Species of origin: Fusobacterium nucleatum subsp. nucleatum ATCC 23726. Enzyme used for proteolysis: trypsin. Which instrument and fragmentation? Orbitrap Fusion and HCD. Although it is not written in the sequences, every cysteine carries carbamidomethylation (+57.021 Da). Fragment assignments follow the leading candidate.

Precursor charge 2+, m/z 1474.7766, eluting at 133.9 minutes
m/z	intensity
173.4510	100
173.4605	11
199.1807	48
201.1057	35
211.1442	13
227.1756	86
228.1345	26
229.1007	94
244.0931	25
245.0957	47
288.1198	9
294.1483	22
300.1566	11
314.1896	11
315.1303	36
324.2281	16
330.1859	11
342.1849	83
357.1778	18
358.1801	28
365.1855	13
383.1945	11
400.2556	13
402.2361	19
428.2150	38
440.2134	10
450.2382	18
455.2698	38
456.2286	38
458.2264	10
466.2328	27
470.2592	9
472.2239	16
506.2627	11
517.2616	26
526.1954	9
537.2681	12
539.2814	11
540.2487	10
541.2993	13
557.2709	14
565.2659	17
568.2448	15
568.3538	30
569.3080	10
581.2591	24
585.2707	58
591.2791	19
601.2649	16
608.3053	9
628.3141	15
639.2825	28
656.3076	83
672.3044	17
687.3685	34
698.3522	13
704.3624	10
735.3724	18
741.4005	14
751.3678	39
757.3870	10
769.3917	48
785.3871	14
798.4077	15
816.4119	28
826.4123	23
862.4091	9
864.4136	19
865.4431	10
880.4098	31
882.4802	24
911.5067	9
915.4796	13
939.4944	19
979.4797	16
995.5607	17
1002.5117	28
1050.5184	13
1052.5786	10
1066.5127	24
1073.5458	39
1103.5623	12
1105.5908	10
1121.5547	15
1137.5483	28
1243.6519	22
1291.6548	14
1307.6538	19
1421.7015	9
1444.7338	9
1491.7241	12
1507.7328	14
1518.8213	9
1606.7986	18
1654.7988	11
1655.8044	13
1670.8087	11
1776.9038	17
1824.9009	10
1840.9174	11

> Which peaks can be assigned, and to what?
294.1483 = y2 +M[+15.9949]K | 365.1855 = y3 +A | 466.2328 = y4 +T | 581.2591 = y5 +D | 751.3678 = y7 +GI | 880.4098 = y8 +E | 979.4797 = y9 +V | 1066.5127 = y10 +S | 1137.5483 = y11 +A | 1307.6538 = y13 +GI | 1507.7328 = y15 +AE | 1670.8087 = y16 +Y | 1840.9174 = y18 +GI | 227.1756 = b2 +IL | 568.3538 = b5 +IPM | 995.5607 = b9 | 402.2361 = y4-CH4SO | 517.2616 = y5-CH4SO | 687.3685 = y7-CH4SO | 816.4119 = y8-CH4SO | 915.4796 = y9-CH4SO | 1002.5117 = y10-CH4SO | 1073.5458 = y11-CH4SO | 1243.6519 = y13-CH4SO | 1606.7986 = y16-CH4SO | 1776.9038 = y18-CH4SO | 199.1807 = a2 | 288.1198 = int(DTA) | 300.1566 = int(EGI) | 315.1303 = int(NEA) | 324.2281 = int(LIP) | 342.1849 = int(IPM) | 357.1778 = int(INE) | 428.2150 = int(INEA) | 455.2698 = int(LIPM) | 456.2286 = int(PMIN) | 585.2707 = int(PMINE) | 656.3076 = int(PMINEA)

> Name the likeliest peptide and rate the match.
* ILIPMINEAIGIYAEGIASVEGIDTAM[+15.9949]K, 99%